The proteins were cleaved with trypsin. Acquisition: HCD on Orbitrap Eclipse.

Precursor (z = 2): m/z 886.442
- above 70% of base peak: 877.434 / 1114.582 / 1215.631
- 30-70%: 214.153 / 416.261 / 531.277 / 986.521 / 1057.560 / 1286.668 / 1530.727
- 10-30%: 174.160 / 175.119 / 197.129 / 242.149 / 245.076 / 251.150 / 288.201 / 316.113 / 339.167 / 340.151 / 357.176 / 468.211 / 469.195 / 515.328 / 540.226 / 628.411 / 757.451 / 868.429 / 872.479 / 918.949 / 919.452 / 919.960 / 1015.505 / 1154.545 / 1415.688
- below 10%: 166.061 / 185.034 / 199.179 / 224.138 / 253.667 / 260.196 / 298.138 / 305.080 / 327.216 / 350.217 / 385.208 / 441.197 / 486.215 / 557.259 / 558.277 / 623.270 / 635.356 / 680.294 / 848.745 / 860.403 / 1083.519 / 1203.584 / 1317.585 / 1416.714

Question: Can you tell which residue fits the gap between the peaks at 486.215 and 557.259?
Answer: Here the gap is 71.044, a match for alanine (A) with its residue mass of 71.037.

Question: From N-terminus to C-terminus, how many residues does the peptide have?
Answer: The peptide is 16 residues long.

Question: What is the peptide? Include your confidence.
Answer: QLDEATGANDEIVQLR (almost certain, 99%)

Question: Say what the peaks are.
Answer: 1114.582 is y10; 1215.631 is y11; 877.434 is precursor-18^2; 1530.727 is y14; 1286.668 is y12; 214.153 is a2; 986.521 is y8; 416.261 is y3; 1057.560 is y9; 515.328 is y4; 245.076 is DE internal; 757.451 is y6; 316.113 is DEA internal; 340.151 is b3-17; 872.479 is y7; 175.119 is y1; 469.195 is b4-17; 288.201 is y2; 242.149 is b2; 357.176 is b3; 468.211 is b4-18; 540.226 is b5-17; 339.167 is b3-18; 1415.688 is y13; 628.411 is y5; 224.138 is b2-18; 557.259 is b5; 486.215 is b4

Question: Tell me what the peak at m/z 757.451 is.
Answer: The m/z 757.451 peak is y6, meaning the last 6 residues (EIVQLR), charge 1+.

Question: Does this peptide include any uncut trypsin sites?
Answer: No.

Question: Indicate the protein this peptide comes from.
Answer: Citron Rho-interacting kinase (Cit, A0A9J7FVR6), residues 1074 to 1089; the same sequence is also encoded elsewhere (other genes: 1).